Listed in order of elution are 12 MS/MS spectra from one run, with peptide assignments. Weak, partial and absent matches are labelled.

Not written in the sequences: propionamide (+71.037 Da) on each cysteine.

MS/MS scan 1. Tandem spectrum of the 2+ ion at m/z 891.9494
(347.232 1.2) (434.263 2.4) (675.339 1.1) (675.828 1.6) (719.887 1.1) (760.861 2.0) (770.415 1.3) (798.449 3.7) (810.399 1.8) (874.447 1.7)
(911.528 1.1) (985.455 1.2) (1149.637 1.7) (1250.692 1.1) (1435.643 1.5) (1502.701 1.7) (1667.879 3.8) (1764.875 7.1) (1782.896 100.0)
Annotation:
- y3 +TVK, 347.232
- y4 +S, 434.263
- y7 +NHI, 798.449
- y8 +I, 911.528
- y10 +TH, 1149.637
- y11 +T, 1250.692
- y13(2+) +TS, 719.887
- y14(2+) +T, 770.415
- y15 +Q, 1667.879
- b9, 985.455
- b14-NH3(2+), 760.861
- b15-NH3(2+), 810.399
- precursor, 1782.896
Suggested sequence: DQTTSTTHINHISTVK 99%
Mods: none
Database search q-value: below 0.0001

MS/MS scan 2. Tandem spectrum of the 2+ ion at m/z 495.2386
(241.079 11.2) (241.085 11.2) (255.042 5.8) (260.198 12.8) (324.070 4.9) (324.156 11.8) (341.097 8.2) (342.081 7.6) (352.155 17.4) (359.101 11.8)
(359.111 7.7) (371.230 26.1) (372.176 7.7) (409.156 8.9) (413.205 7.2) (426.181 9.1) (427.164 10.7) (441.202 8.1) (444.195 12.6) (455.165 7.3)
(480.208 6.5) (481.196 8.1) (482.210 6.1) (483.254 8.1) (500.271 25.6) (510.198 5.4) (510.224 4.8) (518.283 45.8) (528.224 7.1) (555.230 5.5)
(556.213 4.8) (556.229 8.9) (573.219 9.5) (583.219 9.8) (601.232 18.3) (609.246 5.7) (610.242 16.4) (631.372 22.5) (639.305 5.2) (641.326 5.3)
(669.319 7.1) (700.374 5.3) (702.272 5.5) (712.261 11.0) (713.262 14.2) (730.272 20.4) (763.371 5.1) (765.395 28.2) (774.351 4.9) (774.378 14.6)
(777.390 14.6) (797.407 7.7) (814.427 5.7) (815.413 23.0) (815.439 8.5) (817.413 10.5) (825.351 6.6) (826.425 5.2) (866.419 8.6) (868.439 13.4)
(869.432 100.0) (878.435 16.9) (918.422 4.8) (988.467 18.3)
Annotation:
- y2 +LK, 260.198
- y7, 878.435
- b2 +[-17.0265]-QE, 241.079
- b4 +TV, 441.202
- b5 +D, 556.229
- b6 +C, 730.272
- b6-H2O, 712.261
- b7-H2O, 825.351
- a4, 413.205
Suggested sequence: [-17.0265]-QETVDCLK 90%
Mods: cyclisation to pyroglutamate on the N-terminus
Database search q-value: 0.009

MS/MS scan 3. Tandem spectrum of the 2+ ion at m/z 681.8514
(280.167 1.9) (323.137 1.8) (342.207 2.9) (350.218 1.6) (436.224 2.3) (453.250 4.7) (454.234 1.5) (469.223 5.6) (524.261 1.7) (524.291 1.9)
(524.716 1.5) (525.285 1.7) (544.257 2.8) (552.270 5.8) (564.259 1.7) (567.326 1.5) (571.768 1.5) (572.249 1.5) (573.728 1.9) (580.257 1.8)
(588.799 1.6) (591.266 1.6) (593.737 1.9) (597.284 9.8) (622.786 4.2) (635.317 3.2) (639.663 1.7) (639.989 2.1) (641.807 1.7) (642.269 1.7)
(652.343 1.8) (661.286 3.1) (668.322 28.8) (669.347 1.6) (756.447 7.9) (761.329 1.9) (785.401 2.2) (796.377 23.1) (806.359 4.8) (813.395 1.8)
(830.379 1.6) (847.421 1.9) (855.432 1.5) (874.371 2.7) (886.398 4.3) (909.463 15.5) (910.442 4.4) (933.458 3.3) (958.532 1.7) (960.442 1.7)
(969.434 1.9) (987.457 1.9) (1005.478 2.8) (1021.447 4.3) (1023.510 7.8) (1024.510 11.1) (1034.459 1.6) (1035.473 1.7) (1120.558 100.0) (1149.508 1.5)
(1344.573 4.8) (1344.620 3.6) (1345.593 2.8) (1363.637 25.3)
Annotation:
- y3 +MYR, 469.223
- y4 +Q, 597.284
- y5 +A, 668.322
- y6 +Q, 796.377
- y7 +L, 909.463
- y8 +N, 1023.510
- y9 +P, 1120.558
- b4, 454.234
- y4-NH3, 580.257
- y9-NH3(2+), 552.270
- b4-H2O, 436.224
- internal PNLQ, 453.250
- internal PNLQAQ, 652.343
Suggested sequence: LEPNLQAQMYR 99%
Mods: none
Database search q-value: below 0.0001

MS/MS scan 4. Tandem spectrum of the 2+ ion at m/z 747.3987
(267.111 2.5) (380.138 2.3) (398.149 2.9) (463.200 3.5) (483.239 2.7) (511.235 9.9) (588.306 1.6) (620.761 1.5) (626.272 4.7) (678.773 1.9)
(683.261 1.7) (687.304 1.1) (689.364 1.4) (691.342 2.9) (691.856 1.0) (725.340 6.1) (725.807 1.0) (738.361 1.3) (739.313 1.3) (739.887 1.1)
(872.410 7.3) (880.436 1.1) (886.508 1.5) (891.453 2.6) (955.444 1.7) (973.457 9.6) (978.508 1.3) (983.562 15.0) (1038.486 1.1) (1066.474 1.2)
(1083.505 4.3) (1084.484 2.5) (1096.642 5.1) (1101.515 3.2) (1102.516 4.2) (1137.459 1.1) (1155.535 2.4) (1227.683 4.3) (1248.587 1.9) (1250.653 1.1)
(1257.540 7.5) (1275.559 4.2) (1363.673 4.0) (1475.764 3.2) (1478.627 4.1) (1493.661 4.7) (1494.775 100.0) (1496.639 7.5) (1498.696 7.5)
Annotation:
- y8, 886.508
- y9 +P, 983.562
- y10 +L, 1096.642
- y11 +M, 1227.683
- b2 +HE, 267.111
- b3 +M, 398.149
- b4 +L, 511.235
- b3-H2O, 380.138
- a4, 483.239
Suggested sequence: HEMLPASLIQAQR 90%
Mods: none
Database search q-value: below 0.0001

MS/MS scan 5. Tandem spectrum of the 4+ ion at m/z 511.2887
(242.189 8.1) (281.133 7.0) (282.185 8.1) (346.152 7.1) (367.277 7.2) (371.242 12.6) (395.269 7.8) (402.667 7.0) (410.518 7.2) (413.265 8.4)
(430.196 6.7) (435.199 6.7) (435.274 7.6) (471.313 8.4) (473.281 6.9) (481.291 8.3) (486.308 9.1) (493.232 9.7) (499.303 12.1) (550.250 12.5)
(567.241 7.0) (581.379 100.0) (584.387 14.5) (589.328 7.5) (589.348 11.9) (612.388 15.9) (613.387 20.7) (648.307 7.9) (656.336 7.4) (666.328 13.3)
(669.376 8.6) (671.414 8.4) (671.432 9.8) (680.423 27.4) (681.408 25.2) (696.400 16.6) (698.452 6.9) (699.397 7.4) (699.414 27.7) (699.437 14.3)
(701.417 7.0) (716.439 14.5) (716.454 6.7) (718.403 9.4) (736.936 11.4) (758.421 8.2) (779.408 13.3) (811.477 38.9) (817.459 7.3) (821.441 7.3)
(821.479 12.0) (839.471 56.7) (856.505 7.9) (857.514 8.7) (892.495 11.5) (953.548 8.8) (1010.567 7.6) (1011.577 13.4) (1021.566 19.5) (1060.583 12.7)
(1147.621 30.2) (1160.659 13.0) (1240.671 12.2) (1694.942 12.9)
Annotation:
- y3 +VPR, 371.242
- y5 +PL, 581.379
- y6 +D, 696.400
- y8 +EK, 953.548
- y9 +G, 1010.567
- y10 +H, 1147.621
- y13(2+) +LIV, 736.936
- b6-NH3, 666.328
- b7-NH3, 779.408
- precursor(2+), 1021.566
- internal PALI, 395.269
- internal GEKD, 430.196
Suggested sequence: VQCPALIVHGEKDPLVPR 90%
Mods: only the fixed ones
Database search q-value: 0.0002

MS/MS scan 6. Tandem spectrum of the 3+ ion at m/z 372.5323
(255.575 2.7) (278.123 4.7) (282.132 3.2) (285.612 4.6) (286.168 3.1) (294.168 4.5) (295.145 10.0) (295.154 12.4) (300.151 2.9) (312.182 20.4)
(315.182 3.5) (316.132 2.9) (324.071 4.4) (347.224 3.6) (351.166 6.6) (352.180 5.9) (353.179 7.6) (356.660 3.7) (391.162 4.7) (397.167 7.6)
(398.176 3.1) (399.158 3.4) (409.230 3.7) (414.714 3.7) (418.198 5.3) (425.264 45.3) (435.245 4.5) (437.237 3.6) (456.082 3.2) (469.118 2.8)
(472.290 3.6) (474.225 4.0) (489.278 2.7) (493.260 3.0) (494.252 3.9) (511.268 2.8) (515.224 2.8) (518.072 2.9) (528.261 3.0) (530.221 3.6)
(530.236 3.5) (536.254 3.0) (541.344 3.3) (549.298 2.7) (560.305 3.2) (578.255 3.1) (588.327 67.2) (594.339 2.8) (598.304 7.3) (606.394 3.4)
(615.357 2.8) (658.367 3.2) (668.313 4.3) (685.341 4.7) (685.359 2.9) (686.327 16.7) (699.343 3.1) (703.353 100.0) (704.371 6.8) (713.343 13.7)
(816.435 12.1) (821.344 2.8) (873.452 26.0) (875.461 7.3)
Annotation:
- y6, 703.353
- y6(2+), 352.180
- y7 +L, 816.435
- y8 +G, 873.452
- b3 +LEG, 300.151
- y6-H2O, 685.341
- y6-NH3, 686.327
Suggested sequence: LEGLEDALQK 50%

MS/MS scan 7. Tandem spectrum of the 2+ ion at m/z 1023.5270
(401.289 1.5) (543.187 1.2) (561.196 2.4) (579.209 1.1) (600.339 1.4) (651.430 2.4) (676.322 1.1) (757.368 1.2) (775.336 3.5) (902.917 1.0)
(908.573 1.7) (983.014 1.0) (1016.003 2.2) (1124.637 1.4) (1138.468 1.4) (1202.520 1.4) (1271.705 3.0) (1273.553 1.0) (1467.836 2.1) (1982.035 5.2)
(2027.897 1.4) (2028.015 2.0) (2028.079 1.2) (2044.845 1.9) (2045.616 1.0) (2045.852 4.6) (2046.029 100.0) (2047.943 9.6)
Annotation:
- y3 +ILR, 401.289
- y5 +HI, 651.430
- y8 +SGI, 908.573
- y10 +TD, 1124.637
- y11 +F, 1271.705
- y13 +PV, 1467.836
- b6, 579.209
- b8 +PV, 775.336
- b11 +FTD, 1138.468
- b6-H2O, 561.196
- precursor, 2046.029
Suggested sequence: TGEM[+15.9949]SGPVFTDSGIHIILR 90%
Mods: oxidation on M4
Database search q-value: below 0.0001

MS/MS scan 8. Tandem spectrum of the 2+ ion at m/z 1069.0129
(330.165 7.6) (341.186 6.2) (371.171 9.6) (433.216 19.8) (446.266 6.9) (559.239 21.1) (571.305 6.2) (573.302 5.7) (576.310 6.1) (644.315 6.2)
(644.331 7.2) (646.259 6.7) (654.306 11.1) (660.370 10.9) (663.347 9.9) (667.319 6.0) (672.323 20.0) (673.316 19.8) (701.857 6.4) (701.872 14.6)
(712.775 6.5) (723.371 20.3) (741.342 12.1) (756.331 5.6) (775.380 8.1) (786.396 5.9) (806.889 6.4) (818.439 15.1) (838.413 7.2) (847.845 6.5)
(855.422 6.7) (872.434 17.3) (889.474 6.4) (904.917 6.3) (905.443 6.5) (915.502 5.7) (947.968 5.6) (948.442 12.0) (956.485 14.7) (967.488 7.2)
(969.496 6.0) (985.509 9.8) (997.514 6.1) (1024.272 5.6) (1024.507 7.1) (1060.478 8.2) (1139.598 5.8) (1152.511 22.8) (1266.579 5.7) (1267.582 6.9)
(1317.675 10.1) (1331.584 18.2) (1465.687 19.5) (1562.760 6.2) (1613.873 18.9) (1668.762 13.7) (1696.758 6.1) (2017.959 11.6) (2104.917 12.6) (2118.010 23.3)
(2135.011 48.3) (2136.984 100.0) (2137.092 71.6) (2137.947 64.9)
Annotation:
- y4, 446.266
- y10, 948.442
- y12 +GM[+15.9949], 1152.511
- y15 +SII, 1465.687
- b6, 559.239
- b7 +I, 672.323
- b9 +SI, 872.434
- b10 +I, 985.509
- b7-H2O, 654.306
- b8-H2O, 741.342
- precursor-NH3(2+), 1060.478
Suggested sequence: DSEGLGISIIGM[+15.9949]GAGADMGLEK 85%
Mods: oxidation on M12
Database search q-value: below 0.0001

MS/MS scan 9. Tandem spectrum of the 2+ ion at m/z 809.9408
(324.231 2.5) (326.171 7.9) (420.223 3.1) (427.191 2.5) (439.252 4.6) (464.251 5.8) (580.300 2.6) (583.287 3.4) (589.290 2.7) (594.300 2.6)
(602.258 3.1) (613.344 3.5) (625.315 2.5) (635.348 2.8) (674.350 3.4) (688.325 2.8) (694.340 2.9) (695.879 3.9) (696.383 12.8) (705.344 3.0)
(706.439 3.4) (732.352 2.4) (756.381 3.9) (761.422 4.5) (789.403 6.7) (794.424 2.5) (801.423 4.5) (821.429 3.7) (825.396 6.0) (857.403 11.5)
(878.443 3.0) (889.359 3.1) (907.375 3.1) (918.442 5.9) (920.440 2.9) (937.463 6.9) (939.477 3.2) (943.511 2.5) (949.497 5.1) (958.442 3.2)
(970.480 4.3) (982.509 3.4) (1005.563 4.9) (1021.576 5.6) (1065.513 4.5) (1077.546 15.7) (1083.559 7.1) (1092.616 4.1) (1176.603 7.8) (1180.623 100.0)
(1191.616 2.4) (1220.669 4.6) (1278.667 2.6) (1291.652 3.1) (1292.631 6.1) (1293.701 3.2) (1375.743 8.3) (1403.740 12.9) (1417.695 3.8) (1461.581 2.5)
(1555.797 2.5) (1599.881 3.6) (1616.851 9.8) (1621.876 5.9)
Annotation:
- y7, 857.403
- y8 +I, 970.480
- y9 +L, 1083.559
- y10 +P, 1180.623
- y11 +I, 1293.701
- y12(2+) +P, 695.879
- b3 +DLP, 326.171
- b4 +I, 439.252
- precursor-NH3(2+), 801.423
Suggested sequence: DLPIPLITYDAYPK 90%
Mods: none
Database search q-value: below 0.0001

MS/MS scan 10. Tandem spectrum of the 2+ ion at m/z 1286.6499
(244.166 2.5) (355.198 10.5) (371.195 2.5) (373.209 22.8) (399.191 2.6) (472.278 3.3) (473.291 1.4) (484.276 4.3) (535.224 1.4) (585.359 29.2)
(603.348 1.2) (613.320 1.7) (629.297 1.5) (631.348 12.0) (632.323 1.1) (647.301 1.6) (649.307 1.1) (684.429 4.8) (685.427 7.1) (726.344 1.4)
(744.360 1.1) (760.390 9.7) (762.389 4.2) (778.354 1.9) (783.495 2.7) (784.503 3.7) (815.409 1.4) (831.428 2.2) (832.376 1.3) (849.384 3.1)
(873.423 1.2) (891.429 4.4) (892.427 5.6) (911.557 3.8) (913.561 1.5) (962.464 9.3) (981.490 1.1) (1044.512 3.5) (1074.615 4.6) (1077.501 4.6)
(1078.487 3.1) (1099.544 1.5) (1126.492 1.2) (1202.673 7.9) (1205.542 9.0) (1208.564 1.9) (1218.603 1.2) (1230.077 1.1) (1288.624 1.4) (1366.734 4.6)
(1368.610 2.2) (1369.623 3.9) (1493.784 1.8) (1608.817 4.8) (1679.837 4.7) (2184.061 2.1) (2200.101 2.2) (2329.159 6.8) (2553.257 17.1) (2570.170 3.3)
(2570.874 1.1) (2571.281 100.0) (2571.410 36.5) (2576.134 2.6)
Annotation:
- y2 +PK, 244.166
- y3 +E, 373.209
- y8, 962.464
- b22, 2200.101
- b23 +E, 2329.159
- y3-H2O, 355.198
- y7-H2O, 815.409
Suggested sequence: [+42.0106]-SATVVDAVNAAPLSGSKEMSLEEPK 50%

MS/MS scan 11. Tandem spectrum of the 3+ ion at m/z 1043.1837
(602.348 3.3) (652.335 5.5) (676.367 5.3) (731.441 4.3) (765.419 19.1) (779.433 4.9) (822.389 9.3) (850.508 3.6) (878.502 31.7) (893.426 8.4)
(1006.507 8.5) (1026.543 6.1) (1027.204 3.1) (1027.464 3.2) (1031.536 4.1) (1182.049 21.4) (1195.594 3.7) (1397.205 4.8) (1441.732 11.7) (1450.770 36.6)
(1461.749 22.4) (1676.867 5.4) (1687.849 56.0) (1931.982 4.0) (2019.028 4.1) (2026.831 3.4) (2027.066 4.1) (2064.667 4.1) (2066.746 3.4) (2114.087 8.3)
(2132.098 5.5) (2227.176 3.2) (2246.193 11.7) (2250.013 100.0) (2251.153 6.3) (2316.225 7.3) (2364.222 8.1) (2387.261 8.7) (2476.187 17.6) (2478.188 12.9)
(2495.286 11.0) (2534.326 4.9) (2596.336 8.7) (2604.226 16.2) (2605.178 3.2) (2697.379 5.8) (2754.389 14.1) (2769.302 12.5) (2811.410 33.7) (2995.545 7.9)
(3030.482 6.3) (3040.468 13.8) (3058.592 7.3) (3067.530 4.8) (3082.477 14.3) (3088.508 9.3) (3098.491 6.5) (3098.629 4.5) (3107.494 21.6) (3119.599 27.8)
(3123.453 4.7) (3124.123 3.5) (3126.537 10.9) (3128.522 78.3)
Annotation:
- y19, 2250.013
- y20(2+) +L, 1182.049
- y21 +L, 2476.187
- b5, 652.335
- b6 +L, 765.419
- b7 +L, 878.502
- a7, 850.508
Suggested sequence: VFLYELLPESPFFLECNSFTSPDPHK 60%

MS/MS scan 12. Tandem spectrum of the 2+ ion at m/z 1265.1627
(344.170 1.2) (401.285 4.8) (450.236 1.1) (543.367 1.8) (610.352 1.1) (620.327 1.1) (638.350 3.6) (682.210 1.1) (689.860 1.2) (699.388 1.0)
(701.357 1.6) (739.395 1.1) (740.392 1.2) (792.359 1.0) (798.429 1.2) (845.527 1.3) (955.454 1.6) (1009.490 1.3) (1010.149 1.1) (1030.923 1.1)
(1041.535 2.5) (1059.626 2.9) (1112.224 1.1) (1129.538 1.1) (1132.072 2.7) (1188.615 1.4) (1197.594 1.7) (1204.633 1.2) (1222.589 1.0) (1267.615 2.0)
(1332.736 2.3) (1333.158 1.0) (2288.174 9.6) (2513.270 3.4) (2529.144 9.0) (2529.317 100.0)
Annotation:
- y3 +IIR, 401.285
- y5 +AA, 543.367
- y10, 1059.626
- y12 +CV, 1332.736
- y21, 2288.174
- b7, 638.350
- b8 +T, 739.395
- b12, 1197.594
- b5-H2O, 450.236
- a7, 610.352
- precursor, 2529.317
Suggested sequence: GALPEGITSELECVTNSTLAAIIR 90%
Mods: only the fixed ones
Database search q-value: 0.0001

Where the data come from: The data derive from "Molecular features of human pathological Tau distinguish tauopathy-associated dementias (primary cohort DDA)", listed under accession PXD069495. Species: Homo sapiens. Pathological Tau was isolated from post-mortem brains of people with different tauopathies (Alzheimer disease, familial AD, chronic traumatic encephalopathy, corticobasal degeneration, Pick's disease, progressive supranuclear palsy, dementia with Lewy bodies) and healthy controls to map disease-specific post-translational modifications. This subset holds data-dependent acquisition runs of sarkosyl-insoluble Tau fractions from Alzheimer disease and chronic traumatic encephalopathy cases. Sample details: material: cerebral cortex; clinical group: chronic traumatic encephalopathy; extract: sarkosyl-insoluble fraction. For digestion, trypsin was used. Spectrometer: timsTOF Pro.